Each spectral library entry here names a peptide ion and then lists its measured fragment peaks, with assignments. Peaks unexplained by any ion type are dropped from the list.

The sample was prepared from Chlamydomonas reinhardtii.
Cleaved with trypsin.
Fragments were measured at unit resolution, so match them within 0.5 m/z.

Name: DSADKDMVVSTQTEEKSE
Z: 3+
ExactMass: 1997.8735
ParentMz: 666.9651
peak_list:
  - [235.07, 83, "y2"]
  - [363.13, 60, "y3"]
  - [481.26, 136, "b9^2"]
  - [492.18, 108, "y4"]
  - [510.87, 61, "y9-18^2"]
  - [560.38, 69, "y10-18^2"]
  - [566.18, 112, "b11-18^2"]
  - [588.98, 212, "b16^3"]
  - [621.22, 144, "y5"]
  - [639.17, 96, "b12^2"]
  - [689.90, 116, "b13^2"]
  - [722.35, 197, "y6"]
  - [723.30, 62, "y6+i"]
  - [754.45, 88, "b14^2"]
  - [819.00, 168, "b15^2"]
  - [862.29, 215, "b8"]
  - [883.05, 708, "b16^2"]
  - [917.53, 180, "b17-18^2"]
  - [926.60, 999, "b17^2"]
  - [961.38, 216, "b9"]
  - [962.37, 86, "b9+i"]
Confidence in the match: very high

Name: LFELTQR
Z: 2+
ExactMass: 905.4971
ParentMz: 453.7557
peak_list:
  - [175.05, 34, "y1"]
  - [233.09, 401, "a2"]
  - [261.09, 400, "b2"]
  - [303.17, 55, "y2"]
  - [390.14, 145, "b3"]
  - [391.16, 53, "b3+i"]
  - [397.17, 78, "y6^2"]
  - [404.23, 184, "y3"]
  - [405.24, 31, "y3+i"]
  - [444.46, 436, "parent-18^2"]
  - [503.29, 84, "b4"]
  - [517.28, 226, "y4"]
  - [518.23, 75, "y4+i"]
  - [604.37, 30, "b5"]
  - [628.24, 35, "y5-18"]
  - [646.29, 999, "y5"]
  - [647.30, 308, "y5+i"]
  - [793.40, 70, "y6"]
  - [794.38, 26, "y6+i"]
Confidence in the match: very high